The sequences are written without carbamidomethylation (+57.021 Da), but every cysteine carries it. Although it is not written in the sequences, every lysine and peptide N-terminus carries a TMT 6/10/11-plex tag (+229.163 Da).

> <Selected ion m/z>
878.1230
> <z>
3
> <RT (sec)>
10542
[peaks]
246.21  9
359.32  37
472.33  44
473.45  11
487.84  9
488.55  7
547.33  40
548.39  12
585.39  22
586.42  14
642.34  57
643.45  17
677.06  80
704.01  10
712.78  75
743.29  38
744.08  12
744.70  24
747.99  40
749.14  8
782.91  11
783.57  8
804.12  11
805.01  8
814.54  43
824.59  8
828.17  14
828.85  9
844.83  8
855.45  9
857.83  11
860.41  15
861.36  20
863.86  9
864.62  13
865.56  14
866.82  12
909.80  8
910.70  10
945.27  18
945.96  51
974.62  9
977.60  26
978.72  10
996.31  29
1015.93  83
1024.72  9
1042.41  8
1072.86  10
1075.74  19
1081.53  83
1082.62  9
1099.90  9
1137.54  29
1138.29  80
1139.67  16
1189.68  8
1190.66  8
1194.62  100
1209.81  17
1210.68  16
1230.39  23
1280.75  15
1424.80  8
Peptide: FGLPCGLTN(deam)YAACYATGLLLAR - toss-up
Neutral mass: 2631.347 Da
Assignments: y2 (246.21), y3 (359.32), y4 (472.33), y5 (585.39), y6 (642.34), y7 (743.29), y8 (814.54), y9 (977.60), y20^2 (1099.90), b3 (547.33), b6 (861.36), b7 (974.62), b8 (1075.74), b9 (1190.66), b11 (1424.80), b11^2 (712.78), b13^2 (828.85), b14^2 (909.80), b16^2 (996.31), b17^2 (1024.72), b11-H2O^2 (704.01), y10 or b19^2 (1137.54), y4 M+1 (473.45), b3 M+1 (548.39), y6 M+1 (643.45), y9 M+1 (978.72)

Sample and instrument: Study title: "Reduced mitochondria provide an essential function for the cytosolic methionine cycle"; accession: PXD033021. Species: Paratrimastix pyriformis. Differential centrifugation fractions (9 pellets plus cytosol); SP3 trypsin digestion; TMT10plex labelling; pooled and high-pH reversed-phase fractionated into 8 fractions; nanoLC on 50 cm EASY-Spray column, Orbitrap Fusion SPS-MS3. Sample details: material: cells; tmt channels: differential centrifugation subcellular fractions (LOPIT). Cleavage enzyme: trypsin. Setup: Orbitrap Fusion, CID. MS2 resolution: low (0.5 m/z tolerance).